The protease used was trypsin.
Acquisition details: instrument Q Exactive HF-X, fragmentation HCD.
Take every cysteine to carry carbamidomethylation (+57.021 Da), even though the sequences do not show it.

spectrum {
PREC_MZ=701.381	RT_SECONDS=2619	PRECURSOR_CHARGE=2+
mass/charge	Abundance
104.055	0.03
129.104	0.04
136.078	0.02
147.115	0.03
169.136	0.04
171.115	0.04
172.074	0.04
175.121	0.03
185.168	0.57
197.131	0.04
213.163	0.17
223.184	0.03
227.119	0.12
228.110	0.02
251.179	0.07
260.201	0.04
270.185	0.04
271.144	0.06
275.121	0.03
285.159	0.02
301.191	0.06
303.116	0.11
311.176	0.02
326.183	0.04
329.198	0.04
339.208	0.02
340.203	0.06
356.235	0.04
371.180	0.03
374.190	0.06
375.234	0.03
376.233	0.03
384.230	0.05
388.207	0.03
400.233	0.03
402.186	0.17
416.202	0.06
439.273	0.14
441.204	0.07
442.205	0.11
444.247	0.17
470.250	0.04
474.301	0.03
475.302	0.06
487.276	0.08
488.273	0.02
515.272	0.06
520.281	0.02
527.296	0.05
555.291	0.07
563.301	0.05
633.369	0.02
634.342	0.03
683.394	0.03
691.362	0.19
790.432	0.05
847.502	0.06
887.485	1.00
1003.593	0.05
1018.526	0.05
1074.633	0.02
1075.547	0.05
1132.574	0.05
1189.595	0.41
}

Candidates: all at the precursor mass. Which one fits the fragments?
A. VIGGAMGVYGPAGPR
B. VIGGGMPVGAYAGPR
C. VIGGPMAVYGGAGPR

Pick B, VIGGGMPVGAYAGPR. Totals of matched b and y ions: 8 for A, 17 for B and 9 for C.

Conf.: high
Peak identities: 175.121 = y1 | 329.198 = y3 | 400.233 = y4 | 563.301 = y5 | 634.342 = y6 | 691.362 = y7 | 790.432 = y8 | 887.485 = y9 | 444.247 = y9++ | 1018.526 = y10 | 1075.547 = y11 | 1132.574 = y12 | 1189.595 = y13 | 213.163 = b2 | 270.185 = b3 | 384.230 = b5 | 515.272 = b6 | 185.168 = a2 | 356.235 = a5 | 487.276 = a6 | 169.136 = int PV-CO | 172.074 = int GGG | 197.131 = int PV | 285.159 = int IGGG | 303.116 = int GGGM | 104.055 = imm M | 136.078 = imm Y
Further peaks fit a co-eluting peptide: IGASAGVTIIAGGTSK [z=2] - 147.115 = y1 | 171.115 = b2 | 520.281 = y6 | 633.369 = y7 | 847.502 = y9 | 1003.593 = y11 | 1074.633 = y12